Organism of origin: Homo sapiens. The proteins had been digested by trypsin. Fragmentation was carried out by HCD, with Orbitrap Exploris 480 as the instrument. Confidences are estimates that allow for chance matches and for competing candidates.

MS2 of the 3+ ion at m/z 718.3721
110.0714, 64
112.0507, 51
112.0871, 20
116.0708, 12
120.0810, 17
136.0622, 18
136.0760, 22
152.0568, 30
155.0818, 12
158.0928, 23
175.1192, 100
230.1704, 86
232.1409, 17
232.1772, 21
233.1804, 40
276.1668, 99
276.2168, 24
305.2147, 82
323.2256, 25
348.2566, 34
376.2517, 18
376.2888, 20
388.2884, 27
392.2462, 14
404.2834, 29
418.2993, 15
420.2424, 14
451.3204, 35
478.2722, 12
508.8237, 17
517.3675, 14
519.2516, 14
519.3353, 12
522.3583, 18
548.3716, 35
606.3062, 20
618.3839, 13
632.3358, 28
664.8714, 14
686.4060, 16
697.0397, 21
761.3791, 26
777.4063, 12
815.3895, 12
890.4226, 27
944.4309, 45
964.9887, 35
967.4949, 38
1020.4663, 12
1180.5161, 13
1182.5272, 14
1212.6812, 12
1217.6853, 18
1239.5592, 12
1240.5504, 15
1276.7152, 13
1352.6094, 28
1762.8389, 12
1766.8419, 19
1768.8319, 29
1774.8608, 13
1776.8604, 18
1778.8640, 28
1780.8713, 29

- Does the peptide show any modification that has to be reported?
  Yes, it has a TMTpro tag on the N-terminus, a TMTpro tag on K1 and oxidation on M3.

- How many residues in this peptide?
  Residue count: 12.

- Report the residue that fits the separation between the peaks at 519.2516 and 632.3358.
  That is a gap of 113.0842, so it matches leucine or isoleucine (L/I) (residue mass 113.0841).

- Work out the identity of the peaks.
  y1 175.12
y2 276.17
y4 519.25
y5 632.34
y6 761.38
y7 890.42
y9 1182.53
y1-17 158.09
prec-64^3+ 697.04
R-17 immonium 112.09
Y immonium 136.08
tag ion 305.21

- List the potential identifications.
  [TMTpro]-K[TMTpro]SM[Oxidation]YEEEINETR - high, 98%

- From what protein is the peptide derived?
  Lamin-B1 (LMNB1, P20700), residues 209 to 220.

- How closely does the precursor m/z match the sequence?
  The mass error is -1.0 ppm, as the calculated m/z is 718.3729.

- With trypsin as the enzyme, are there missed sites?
  No cut occurred after K1, so the count is 1.